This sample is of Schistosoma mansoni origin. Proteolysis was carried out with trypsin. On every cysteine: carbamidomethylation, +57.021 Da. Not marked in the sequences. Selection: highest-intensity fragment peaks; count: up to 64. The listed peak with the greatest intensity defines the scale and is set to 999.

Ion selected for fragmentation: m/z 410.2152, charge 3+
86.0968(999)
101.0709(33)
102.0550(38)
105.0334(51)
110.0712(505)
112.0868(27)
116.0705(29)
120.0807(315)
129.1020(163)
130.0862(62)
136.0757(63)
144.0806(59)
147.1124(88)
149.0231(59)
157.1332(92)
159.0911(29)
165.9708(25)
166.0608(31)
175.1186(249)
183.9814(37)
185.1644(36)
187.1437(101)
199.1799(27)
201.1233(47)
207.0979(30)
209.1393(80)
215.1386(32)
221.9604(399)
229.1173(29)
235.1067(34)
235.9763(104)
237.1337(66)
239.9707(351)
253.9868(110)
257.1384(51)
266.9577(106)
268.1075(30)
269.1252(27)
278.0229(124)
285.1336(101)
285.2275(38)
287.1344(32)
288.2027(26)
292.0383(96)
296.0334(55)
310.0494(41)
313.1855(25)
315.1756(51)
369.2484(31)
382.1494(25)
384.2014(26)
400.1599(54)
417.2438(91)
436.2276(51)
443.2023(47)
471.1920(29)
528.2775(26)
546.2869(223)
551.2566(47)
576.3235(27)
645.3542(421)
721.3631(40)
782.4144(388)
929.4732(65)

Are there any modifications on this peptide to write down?
None.

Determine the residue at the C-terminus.
R = arginine.

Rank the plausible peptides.
#1 LADFHVELER - 99%

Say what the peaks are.
86.0968 imm(L/I)
102.0550 imm(E)
110.0712 imm(H)
112.0868 imm(R-NH3)
120.0807 imm(F)
157.1332 a2
175.1186 y1
201.1233 int. VE-CO
209.1393 int. HV-CO
229.1173 int. VE
237.1337 int. HV
257.1384 int. FH-CO
285.1336 int. FH
287.1344 y2-NH3
384.2014 int. FHV
400.1599 int. DFH
417.2438 y3
528.2775 y4-H2O
546.2869 y4
645.3542 y5
782.4144 y6
929.4732 y7

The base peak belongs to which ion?
The ion observed at m/z 86.0968 is imm(L/I). It represents the immonium ion of leucine or isoleucine.

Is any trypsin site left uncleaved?
No.